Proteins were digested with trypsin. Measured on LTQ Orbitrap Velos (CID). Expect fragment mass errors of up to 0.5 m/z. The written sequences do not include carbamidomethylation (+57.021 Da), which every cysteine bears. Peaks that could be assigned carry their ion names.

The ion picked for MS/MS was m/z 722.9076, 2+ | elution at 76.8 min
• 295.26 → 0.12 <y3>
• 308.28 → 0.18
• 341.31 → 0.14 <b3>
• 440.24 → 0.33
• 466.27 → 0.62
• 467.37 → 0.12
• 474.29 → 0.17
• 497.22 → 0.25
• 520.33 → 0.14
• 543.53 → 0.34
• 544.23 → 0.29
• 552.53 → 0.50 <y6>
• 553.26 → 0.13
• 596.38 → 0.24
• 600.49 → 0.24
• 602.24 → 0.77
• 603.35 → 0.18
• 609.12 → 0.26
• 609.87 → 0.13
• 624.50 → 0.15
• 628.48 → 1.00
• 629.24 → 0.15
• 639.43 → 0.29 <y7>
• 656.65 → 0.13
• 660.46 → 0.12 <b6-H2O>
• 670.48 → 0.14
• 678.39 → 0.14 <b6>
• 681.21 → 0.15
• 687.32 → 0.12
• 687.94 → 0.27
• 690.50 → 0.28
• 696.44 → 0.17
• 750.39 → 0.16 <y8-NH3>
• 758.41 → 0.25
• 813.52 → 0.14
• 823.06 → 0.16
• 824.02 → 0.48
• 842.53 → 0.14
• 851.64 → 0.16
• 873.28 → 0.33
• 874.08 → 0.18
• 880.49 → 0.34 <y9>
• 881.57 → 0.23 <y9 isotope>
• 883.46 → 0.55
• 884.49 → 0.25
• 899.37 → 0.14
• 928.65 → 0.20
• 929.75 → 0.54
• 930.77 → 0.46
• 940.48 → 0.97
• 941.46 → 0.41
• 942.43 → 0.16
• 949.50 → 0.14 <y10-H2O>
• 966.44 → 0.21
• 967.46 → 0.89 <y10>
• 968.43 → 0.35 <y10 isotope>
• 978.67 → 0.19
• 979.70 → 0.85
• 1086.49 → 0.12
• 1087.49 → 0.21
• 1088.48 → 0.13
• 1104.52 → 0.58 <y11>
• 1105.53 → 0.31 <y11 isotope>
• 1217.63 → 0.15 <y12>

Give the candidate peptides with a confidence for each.
NLLHSLQSSGIGSK[+4.0251] (very high)

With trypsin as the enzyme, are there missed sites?
It has none.

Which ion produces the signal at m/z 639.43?
mz=639.43; ion=y7; description=the last 7 residues (SSGIGSK), charge 1+

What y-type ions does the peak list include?
y3, y6, y7, y9, y10, y11 and y12.

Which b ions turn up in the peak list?
b3 and b6.